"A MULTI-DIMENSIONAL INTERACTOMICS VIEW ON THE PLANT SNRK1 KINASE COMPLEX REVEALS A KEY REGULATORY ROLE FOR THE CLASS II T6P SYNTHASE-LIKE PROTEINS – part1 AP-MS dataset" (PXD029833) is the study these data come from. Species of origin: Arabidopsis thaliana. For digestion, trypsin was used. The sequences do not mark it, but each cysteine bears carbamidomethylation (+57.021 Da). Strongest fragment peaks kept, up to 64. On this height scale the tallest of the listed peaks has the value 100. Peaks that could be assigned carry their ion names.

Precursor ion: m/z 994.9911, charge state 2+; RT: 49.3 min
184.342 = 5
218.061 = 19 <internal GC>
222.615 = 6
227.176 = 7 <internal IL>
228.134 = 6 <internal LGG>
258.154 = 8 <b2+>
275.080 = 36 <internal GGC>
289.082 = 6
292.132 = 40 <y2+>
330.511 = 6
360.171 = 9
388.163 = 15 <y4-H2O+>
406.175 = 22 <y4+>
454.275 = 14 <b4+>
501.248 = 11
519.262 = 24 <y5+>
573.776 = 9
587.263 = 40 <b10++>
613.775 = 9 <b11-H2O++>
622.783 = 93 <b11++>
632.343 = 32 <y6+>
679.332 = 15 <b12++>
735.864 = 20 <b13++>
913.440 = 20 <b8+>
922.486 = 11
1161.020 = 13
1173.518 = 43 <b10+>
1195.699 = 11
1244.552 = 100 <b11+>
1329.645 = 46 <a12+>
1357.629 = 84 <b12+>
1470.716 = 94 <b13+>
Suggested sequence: RTPVSNEEMEAILLGGCI
Reliability: 99%
Mods: only the fixed ones; Chemical formula: C83H141N23O29S2; Theoretical neutral mass: 1987.9707 Da; Error: -1.5 ppm; Explained intensity: 90%; Bond coverage: 9 of 17; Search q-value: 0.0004; Measured neutral mass: 1987.968 Da; Residues whose order the peaks leave open: R1-T2, P3-V4, S5-E8, M9-E10, C17-I18